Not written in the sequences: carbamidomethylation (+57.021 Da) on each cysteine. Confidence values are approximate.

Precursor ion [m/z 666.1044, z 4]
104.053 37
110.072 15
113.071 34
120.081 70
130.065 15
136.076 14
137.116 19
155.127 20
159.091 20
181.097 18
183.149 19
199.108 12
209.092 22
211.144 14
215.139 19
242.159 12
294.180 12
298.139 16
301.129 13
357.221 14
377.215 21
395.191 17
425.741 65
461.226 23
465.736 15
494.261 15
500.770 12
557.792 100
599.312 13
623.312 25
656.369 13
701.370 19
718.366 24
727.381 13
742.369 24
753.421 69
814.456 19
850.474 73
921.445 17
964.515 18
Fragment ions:
155.13 → y1+ +K[+8.0142]
357.22 → y3+ +TT
656.37 → y6+ +AEV
753.42 → y7+ +P
377.22 → y7++
850.47 → y8+ +P
425.74 → y8++
964.52 → y9+ +N
727.38 → b12++
137.12 → y1-H2O+
209.09 → b2-H2O+
199.11 → a2+
183.15 → int. PL-CO
211.14 → int. PL
298.14 → int. PAE
301.13 → int. WN
395.19 → int. PPAE
494.26 → int. PPAEV
701.37 → int. PPIQQH
104.05 → imm(M)
110.07 → imm(H)
159.09 → imm(W)
Proposed peptide: EPLPPIQQHIWNMLNPPAEVTTK[+8.0142], 90%
Formula: C115[13C]6H189N29[15N]2O34S | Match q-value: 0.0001 | From protein: X-ray repair cross-complementing protein 5 (XRCC5, P13010) | Measured neutral mass: 2660.388 Da

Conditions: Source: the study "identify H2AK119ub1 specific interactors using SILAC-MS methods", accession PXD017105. Taxon: Homo sapiens. Recorded for this sample: strain: HEK293T; material: nuclear extract pull-down; extract: mononucleosome pull-down, in-gel digest; bait: H2AK119ub1 mononucleosome and unmodified H2A mononucleosome mixed. Digestion enzyme: trypsin. The peptide ions were fragmented by HCD; the mass spectrometer was Q Exactive.